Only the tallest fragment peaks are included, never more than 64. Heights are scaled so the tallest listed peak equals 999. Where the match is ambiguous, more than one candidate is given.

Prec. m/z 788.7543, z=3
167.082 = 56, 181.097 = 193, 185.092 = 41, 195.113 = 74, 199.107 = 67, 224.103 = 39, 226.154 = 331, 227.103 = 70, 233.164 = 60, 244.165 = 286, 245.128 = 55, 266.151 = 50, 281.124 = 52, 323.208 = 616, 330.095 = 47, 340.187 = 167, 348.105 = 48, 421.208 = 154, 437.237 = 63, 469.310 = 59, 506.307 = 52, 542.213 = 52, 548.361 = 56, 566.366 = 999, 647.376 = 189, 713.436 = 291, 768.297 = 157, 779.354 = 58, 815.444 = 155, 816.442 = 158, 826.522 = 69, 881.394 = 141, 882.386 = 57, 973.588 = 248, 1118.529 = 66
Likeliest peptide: PTC[Methylthio]PPPELLGGPSVFIFPPKPK (0.99)
Mods: methylthio (MMTS) blocking on C3 | Theoretical neutral mass: 2363.2422 Da | Bonds covered: 11 of 21 | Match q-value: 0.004 | Observed mass: 2363.241 Da | Order taken from the database: P1-T2, P6-E7, L9-V14, P19-K20, P21-K22
Peak assignments: y2+ = 244.165, y4+ = 469.310, y5+ = 566.366, y6+ = 713.436, y7+ = 826.522, y8+ = 973.588, b2+ = 199.107, b3+ = 348.105, b5+ = 542.213, b7+ = 768.297, b8+ = 881.394, y2-H2O+ = 226.154, b2-H2O+ = 181.097, b3-H2O+ = 330.095, internal-PS-H2O = 167.082, internal-PS = 185.092, internal-PP = 195.113, internal-PE = 227.103, internal-FP = 245.128, internal-PPK = 323.208, internal-PEL = 340.187, internal-PPPE = 421.208, internal-PPEL = 437.237, internal-PPPELL = 647.376

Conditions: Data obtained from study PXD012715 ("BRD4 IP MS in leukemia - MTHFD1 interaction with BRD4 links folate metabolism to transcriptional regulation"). Origin (species): Homo sapiens. Sample conditions: strain: MV4-11; material: nuclear extract of leukemia cells; treatment: anti-BRD4 pull-down; extract: BRD4 immunopurification, on-bead digest. Enzymatic digestion was performed using trypsin. The fragmentation method was HCD, and the measurements were made on Q Exactive.